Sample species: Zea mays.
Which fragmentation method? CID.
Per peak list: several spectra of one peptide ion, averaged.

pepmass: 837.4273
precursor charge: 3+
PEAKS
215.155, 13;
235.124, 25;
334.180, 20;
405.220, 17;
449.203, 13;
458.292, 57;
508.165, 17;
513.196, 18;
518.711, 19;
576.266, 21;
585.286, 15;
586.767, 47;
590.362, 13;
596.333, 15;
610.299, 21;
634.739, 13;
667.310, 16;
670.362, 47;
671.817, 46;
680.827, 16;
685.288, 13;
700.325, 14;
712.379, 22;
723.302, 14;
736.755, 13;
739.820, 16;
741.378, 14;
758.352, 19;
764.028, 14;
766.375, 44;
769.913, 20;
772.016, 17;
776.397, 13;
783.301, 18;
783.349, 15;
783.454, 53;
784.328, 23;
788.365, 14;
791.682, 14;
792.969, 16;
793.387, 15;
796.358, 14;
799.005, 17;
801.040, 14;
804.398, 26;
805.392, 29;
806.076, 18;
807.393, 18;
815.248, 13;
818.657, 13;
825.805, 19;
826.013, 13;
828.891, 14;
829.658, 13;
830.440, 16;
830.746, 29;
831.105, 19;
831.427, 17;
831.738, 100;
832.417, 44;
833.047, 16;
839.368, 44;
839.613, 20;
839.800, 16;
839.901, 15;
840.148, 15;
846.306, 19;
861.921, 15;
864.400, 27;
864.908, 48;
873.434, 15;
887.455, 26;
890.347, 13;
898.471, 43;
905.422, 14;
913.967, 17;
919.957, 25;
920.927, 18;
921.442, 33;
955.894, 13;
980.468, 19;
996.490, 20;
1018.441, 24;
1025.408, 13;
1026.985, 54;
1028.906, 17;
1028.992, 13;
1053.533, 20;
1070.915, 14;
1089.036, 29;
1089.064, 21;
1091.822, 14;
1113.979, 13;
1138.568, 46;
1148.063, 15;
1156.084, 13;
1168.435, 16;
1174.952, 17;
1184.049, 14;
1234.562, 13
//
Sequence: PHVADFVHGPDGLGNVDLPDPTIK - 0.99
Modifications: none
Share of listed intensity explained: 41%
Residues the ladder does not order: P1-H2, D5-F6, G9-D11, G12-L13, N15-V16, P19-D20, P21-K24
Ions assigned: 831.738 (precursor-NH3 3+), 458.292 (y4), 1026.985 (b20 2+), 783.454 (y7), 864.908 (b17 2+ iso1), 670.362 (y6), 586.767 (b11 2+), 671.817 (b13 2+), 1138.568 (y22 2+), 766.375 (b7), 898.471 (y8), 921.442 (b18 2+ iso1), 1089.036 (y21 2+), 864.400 (b17 2+), 804.398 (y16 2+), 235.124 (b2), 1018.441 (b20-NH3 2+), 1053.533 (y20 2+), 334.180 (b3), 920.927 (b18 2+), 405.220 (b4), 913.967 (y18-NH3 2+), 831.427 (precursor-H2O 3+), 667.310 (b6), 700.325 (b14 2+)